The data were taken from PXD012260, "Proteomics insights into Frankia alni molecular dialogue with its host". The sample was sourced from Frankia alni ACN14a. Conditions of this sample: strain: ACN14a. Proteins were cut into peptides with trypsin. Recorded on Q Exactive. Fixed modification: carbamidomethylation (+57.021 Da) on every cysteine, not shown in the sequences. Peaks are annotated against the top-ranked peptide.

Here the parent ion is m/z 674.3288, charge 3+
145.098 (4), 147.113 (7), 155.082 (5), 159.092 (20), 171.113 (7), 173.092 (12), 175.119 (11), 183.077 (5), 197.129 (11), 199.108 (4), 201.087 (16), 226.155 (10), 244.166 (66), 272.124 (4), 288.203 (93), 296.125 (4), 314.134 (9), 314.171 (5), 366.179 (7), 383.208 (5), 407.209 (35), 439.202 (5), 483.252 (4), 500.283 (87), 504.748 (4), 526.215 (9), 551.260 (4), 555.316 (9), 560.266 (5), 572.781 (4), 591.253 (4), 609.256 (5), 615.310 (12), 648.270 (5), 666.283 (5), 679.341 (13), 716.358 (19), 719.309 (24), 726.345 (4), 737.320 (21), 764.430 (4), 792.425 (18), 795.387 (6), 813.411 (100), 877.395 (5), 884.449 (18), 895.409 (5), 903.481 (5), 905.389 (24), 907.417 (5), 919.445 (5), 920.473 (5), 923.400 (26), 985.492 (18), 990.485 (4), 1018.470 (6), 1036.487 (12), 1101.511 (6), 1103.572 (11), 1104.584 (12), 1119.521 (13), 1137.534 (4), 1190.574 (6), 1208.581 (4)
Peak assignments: 175.119 -> y1 +R | 288.203 -> y2 +L | 500.283 -> y4 +PD | 615.310 -> y5 +D | 716.358 -> y6 +T | 813.411 -> y7 +P | 407.209 -> y7²⁺ | 884.449 -> y8 +A | 985.492 -> y9 +T | 201.087 -> b2 +EA | 272.124 -> b3 +A | 609.256 -> b6 +EAH | 666.283 -> b7 +G | 737.320 -> b8 +A | 923.400 -> b9 +W | 1036.487 -> b10 +L | 1137.534 -> b11 +T | 1208.581 -> b12 +A | 483.252 -> y4-NH3 | 183.077 -> b2-H2O | 591.253 -> b6-H2O | 648.270 -> b7-H2O | 719.309 -> b8-H2O | 905.389 -> b9-H2O | 1018.470 -> b10-H2O | 1119.521 -> b11-H2O | 560.266 -> b11-H2O²⁺ | 173.092 -> a2 | 895.409 -> a9 | 171.113 -> internal-PT-CO | 199.108 -> internal-PT | 296.125 -> internal-PTD-H2O | 314.134 -> internal-PTD | 526.215 -> internal-PTDPD | 159.092 -> immonium W
Proposed sequence: EAAEAHGAWLTAPTDPDLR, 99%
Calculated monoisotopic mass: 2019.9650 Da
Share of listed intensity explained: 72%
Bond coverage: 14 of 18
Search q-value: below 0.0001
Protein: Nitroreductase domain-containing protein (FRAAL1586, Q0RQD4)
Organism: Frankia alni